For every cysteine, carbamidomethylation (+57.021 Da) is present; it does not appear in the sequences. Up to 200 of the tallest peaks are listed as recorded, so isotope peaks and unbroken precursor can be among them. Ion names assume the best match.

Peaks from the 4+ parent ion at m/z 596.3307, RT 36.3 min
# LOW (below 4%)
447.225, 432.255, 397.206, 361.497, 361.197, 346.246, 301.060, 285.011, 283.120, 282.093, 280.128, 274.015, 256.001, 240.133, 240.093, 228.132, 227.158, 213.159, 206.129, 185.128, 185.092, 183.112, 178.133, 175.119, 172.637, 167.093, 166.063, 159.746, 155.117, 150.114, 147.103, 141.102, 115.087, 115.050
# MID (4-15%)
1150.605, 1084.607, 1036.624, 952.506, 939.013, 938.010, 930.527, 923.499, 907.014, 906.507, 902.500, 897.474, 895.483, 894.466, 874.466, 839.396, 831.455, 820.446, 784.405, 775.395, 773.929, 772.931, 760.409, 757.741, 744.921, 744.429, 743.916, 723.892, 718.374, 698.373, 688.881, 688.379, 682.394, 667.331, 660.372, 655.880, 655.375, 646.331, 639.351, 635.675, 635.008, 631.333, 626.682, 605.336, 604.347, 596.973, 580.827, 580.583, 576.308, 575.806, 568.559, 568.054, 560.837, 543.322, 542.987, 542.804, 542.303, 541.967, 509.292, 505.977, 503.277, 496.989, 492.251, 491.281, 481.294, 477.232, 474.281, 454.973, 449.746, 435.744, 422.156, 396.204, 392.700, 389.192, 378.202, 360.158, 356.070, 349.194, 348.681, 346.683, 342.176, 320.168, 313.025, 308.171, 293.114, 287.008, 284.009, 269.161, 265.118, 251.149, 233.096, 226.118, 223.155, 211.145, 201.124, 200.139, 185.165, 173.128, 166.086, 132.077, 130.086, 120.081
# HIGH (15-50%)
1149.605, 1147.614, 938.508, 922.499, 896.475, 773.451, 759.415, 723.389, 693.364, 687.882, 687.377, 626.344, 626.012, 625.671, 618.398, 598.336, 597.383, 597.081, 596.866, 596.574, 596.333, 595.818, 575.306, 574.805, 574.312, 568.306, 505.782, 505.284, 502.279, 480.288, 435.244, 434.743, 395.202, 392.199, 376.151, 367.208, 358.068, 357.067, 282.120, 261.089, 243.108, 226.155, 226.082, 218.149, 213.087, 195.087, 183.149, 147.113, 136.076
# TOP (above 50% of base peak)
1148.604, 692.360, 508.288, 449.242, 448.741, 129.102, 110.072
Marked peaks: y1 +K = 147.113; y2 +A = 218.149; y4 +YV = 480.288; y6 +PD = 692.360; y6++ = 346.683; y7 +M(ox) = 839.396; y10 +PIV = 1148.604; y10++ = 574.805; y12++ +PK = 687.377; y13++ +I = 743.916; y14+++ +H = 541.967; y17++ +PPG = 938.010; y17+++ = 625.671; b2 +LS = 201.124; b4 +GH = 395.202; b5 +I = 508.288; b6 +P = 605.336; b8 +PG = 759.415; b9 +H = 896.475; b9++ = 448.741; b10++ +I = 505.284; b18+++ = 635.008; y1-H2O = 129.102; y1-NH3 = 130.086; y2-H2O = 200.139; y7-CH4SO = 775.395; y8-CH4SO = 874.466; y10-CH4SO = 1084.607; y10-CH4SO++ = 542.804; y12-CH4SO++ = 655.375; b2-H2O = 183.112; b3-H2O = 240.133; a2 = 173.128; a4 = 367.208; parent++++ = 596.333; internal SGH = 282.120; internal GHI = 308.171; internal PDY = 376.151; internal PPGH = 389.192; internal PPGHI = 502.279; internal PKPIVM(ox) = 682.394; immonium H = 110.072; immonium Y = 136.076; internal SGH 13C = 283.120; b4 13C = 396.204; b4 13C2 = 397.206; b9++ 13C = 449.242; b9++ 13C2 = 449.746; y4 13C = 481.294; b5 13C = 509.292; y14+++ 13C = 542.303; y10++ 13C = 575.306; y10++ 13C2 = 575.806; y10++ 13C3 = 576.308; y12-CH4SO++ 13C = 655.880; y12++ 13C = 687.882; y12++ 13C2 = 688.379; y12++ 13C3 = 688.881; y6 13C = 693.364; b9 13C = 897.474; y10 13C = 1149.605; y10 13C2 = 1150.605
Best candidate: LSGHIPPGHIPKPIVM(ox)PDYVAK
Confidence in the match: 99%
Modifications: oxidation on M16; Precursor mass error: +0.3 ppm; Bond coverage: 13 of 21; Source protein: MARVEL domain-containing protein 2 (MARVELD2, Q8N4S9); Location: 424-445; Stretches of unproven order: L1-S2, G3-H4, P7-G8, P11-K12, P13-V15, P17-D18, Y19-V20

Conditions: The sample was taken from Homo sapiens. Note that fragmentation was by HCD.